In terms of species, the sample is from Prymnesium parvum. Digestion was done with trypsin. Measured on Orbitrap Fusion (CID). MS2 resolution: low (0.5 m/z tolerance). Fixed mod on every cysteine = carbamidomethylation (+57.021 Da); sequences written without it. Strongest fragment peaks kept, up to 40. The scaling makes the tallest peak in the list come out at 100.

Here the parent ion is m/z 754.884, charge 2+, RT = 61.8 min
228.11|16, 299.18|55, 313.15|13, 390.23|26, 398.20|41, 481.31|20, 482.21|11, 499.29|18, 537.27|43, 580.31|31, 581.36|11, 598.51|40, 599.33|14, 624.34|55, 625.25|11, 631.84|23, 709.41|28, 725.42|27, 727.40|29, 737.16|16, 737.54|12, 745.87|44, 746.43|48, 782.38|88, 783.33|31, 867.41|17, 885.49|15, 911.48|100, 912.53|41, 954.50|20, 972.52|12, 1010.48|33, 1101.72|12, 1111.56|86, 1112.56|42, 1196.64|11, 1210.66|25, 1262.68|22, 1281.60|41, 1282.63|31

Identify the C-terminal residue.
Residue: arginine (R).

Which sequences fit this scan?
VQAVTVEGTSFTNR (near certain)

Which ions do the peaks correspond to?
390.23 y3+, 537.27 y4+, 624.34 y5+, 725.42 y6+, 782.38 y7+, 911.48 y8+, 1010.48 y9+, 1111.56 y10+, 1210.66 y11+, 1281.60 y12+, 228.11 b2+, 299.18 b3+, 398.20 b4+, 499.29 b5+, 598.51 b6+, 727.40 b7+, 885.49 b9+, 972.52 b10+, 481.31 b5-H2O+, 580.31 b6-H2O+, 709.41 b7-H2O+, 867.41 b9-H2O+, 954.50 b10-H2O+, 1101.72 b11-H2O+, 745.87 precursor-H2O++, 599.33 b6+ isotope, 625.25 y5+ isotope, 783.33 y7+ isotope, 912.53 y8+ isotope, 1112.56 y10+ isotope, 1282.63 y12+ isotope

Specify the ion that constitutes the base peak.
Ion y8+ is the peak at m/z 911.48: the last 8 residues (EGTSFTNR), charge 1+.

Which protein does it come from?
Uncharacterized protein (AB1Y20_001975, A0AB34J7Q3), residues 280 to 293.

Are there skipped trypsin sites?
None present.

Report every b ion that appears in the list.
b2, b3, b4, b5, b6, b7, b9 and b10.